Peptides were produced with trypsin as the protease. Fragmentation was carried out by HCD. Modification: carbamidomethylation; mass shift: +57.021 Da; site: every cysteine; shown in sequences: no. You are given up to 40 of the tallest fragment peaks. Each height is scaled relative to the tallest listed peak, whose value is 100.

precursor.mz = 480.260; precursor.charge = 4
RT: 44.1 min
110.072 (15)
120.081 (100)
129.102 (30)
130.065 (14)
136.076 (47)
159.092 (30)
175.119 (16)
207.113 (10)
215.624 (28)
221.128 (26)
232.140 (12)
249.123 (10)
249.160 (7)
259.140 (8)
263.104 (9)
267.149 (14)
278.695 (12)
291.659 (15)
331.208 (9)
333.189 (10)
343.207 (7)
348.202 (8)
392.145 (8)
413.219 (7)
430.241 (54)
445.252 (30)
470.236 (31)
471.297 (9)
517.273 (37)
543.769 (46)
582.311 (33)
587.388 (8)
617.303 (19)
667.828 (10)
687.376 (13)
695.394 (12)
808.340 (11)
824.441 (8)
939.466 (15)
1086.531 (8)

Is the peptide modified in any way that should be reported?
Negative.

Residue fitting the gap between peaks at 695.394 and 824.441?
The separation is 129.047, consistent with glutamate (E) at residue mass 129.043.

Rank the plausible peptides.
LKQTLTFFDELHNVGR
Reliability: confident

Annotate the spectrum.
120.081 is Imm-F; 543.769 is y9²⁺; 582.311 is y5; 470.236 is y8²⁺; 445.252 is y4; 221.128 is internal TF-CO; 617.303 is y10²⁺; 175.119 is y1; 291.659 is y5²⁺; 939.466 is y8; 110.072 is Imm-H; 232.140 is y2; 695.394 is y6; 667.828 is y11²⁺; 249.123 is internal TF; 471.297 is b4; 263.104 is internal FD; 331.208 is y3; 1086.531 is y9; 392.145 is internal FDE; 824.441 is y7; 348.202 is y6²⁺